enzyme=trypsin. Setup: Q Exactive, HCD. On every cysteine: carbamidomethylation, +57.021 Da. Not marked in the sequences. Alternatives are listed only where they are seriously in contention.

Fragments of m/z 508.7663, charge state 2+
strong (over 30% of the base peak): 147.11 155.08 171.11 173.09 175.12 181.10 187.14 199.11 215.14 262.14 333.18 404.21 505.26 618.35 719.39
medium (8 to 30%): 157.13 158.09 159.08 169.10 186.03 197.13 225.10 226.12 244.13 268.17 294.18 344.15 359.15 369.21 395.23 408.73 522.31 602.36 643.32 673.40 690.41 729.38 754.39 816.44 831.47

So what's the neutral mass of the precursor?
1015.518 Da, calculated as (m/z − 1.00728) × 2.

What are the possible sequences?
EAPTLTAADK
Probability correct: 99%

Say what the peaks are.
147.11,y1
169.10,int. AP
171.11,int. PT-CO
173.09,a2
181.10,int. PT-H2O
187.14,int. TL-CO
197.13,int. TL-H2O
199.11,int. PT
215.14,int. TL
244.13,y2-H2O
262.14,y2
333.18,y3
359.15,int. TAAD
404.21,y4
408.73,y8(2+)
505.26,y5
618.35,y6
719.39,y7
816.44,y8

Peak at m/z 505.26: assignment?
The annotation at m/z 505.26 is y5, which stands for the last 5 residues (TAADK), charge 1+.

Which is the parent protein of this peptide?
ATP synthase subunit 5, mitochondrial (MMYC01_205535, A0A175VUL2), residues 88 to 97.

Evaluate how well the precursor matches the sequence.
Compared with the calculated m/z (508.7666), the error amounts to -0.5 ppm.